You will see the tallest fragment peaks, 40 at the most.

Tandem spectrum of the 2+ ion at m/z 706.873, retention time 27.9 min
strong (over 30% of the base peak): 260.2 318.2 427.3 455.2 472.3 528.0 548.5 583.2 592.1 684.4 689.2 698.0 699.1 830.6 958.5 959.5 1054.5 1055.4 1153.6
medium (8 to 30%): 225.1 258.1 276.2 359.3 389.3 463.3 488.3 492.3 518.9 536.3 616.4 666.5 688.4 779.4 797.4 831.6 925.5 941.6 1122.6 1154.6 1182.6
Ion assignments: 260.2 y2, 359.3 y3, 488.3 y4, 616.4 y5, 830.6 y7, 958.5 y8, 548.5 y9++, 1182.6 y10, 592.1 y10++, 318.2 b3, 455.2 b4, 583.2 b5, 684.4 b6, 797.4 b7, 925.5 b8, 463.3 b8++, 1054.5 b9, 528.0 b9++, 1153.6 b10, 941.6 y8-NH3, 666.5 b6-H2O, 779.4 b7-H2O, 427.3 a4, 698.0 p-H2O++, 831.6 y7 13C, 959.5 y8 13C, 1055.4 b9 13C, 1154.6 b10 13C
Putative peptide: TESHQTIQEVLK
Posterior probability: 99%
Close rivals: none found
Formula: C60H101N17O22
Calculated mass: 1411.7307 Da
Explained intensity: 78%
Backbone bonds with an ion: 9 of 11
Precursor neutral mass: 1411.731 Da

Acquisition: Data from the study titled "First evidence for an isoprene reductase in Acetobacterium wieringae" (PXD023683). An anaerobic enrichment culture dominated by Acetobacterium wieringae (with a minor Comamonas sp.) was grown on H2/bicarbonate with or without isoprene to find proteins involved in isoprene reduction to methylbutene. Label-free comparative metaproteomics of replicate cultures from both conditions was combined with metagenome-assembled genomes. Proteins were digested with trypsin. Which instrument and fragmentation? Orbitrap Fusion Lumos and HCD. MS2 resolution: low (0.5 m/z tolerance).